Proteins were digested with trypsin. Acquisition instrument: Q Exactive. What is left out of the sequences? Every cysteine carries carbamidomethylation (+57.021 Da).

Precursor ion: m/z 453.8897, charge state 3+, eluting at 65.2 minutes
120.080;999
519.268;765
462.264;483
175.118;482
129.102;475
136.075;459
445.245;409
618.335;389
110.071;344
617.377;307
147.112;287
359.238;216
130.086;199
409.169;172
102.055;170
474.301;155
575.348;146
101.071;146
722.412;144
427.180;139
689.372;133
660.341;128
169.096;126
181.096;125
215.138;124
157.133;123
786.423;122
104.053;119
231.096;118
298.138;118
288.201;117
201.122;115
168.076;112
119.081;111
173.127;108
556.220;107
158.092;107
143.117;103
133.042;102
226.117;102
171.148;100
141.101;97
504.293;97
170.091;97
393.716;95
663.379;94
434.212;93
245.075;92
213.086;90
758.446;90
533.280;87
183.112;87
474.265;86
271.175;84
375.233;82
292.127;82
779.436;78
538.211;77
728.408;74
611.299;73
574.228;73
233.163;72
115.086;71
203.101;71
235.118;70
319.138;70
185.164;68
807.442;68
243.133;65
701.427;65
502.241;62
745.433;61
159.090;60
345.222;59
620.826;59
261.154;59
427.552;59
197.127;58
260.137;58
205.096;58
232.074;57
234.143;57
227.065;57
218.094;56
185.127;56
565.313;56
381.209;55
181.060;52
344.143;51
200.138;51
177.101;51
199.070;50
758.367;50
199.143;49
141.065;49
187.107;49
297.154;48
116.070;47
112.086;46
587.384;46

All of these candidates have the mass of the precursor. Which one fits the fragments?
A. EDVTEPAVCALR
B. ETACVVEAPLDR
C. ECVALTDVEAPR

Chosen: A (EDVTEPAVCALR). Matching the b and y ions to the spectrum gives 12 for A, 2 for B and 1 for C.

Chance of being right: 0.99
Fragment assignments: a1 = 102.055, R-NH3 immonium = 112.086, C(cam) immonium = 133.042, y1-NH3 = 158.092, y1 = 175.118, b2-H2O = 227.065, b2 = 245.075, y4(2+) = 260.137, y2-NH3 = 271.175, y2 = 288.201, int. EPA = 298.138, b3 = 344.143, y3 = 359.238, y7(2+) = 393.716, b4-H2O = 427.180, y4-NH3 = 502.241, y4 = 519.268, b5-H2O = 556.220, b5 = 574.228, y5 = 618.335, y6 = 689.372, y7 = 786.423
Apparently also in the isolation window: FGNISIVR, 2+, precursor 453.26. Ions: b2 = 205.096, b3 = 319.138, y4 = 474.301, y5 = 587.384, y6 = 701.427, y7 = 758.446